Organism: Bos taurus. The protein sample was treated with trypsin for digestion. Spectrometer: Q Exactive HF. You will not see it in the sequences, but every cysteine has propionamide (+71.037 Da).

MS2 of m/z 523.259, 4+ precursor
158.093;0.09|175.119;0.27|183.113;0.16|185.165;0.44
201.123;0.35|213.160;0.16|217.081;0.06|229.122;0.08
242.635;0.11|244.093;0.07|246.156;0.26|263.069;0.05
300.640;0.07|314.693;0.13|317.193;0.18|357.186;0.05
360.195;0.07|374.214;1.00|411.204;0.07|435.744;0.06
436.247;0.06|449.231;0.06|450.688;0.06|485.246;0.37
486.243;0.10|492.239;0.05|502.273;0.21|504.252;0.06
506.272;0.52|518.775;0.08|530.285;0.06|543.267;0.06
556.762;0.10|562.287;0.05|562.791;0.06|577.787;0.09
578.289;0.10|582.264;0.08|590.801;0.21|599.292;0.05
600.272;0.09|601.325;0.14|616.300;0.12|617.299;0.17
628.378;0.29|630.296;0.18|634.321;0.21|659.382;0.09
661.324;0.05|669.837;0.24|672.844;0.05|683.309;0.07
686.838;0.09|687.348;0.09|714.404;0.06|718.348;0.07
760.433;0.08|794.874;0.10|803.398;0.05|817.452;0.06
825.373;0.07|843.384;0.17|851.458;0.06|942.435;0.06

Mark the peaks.
374.214 (y4) | 185.165 (a2) | 485.246 (y5-NH3) | 175.119 (y1) | 246.156 (y2) | 502.273 (y5) | 317.193 (y3) | 630.296 (b10^2) | 617.299 (y6) | 213.160 (b2) | 794.874 (b13^2) | 556.762 (b9^2) | 686.838 (b11^2) | 600.272 (y6-NH3) | 158.093 (y1-NH3) | 718.348 (y7) | 360.195 (b3) | 244.093 (int(DQ)) | 300.640 (y6-NH3^2) | 217.081 (int(TD)) | 357.186 (y4-NH3) | 263.069 (int(M[Oxidation]D)) | 599.292 (y6-H2O)

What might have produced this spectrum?
* LVM[Oxidation]DKTPHCFLTDQGAAR [99%]

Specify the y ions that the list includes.
y1, y2, y3, y4, y5, y6 and y7.

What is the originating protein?
Isoaspartyl peptidase/L-asparaginase (ASRGL1, Q32LE5), residues 107 to 124.

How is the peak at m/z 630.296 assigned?
m/z: 630.296 | Ion: b10^2 | Description: the first 10 residues (LVMDKTPHCF), charge 2+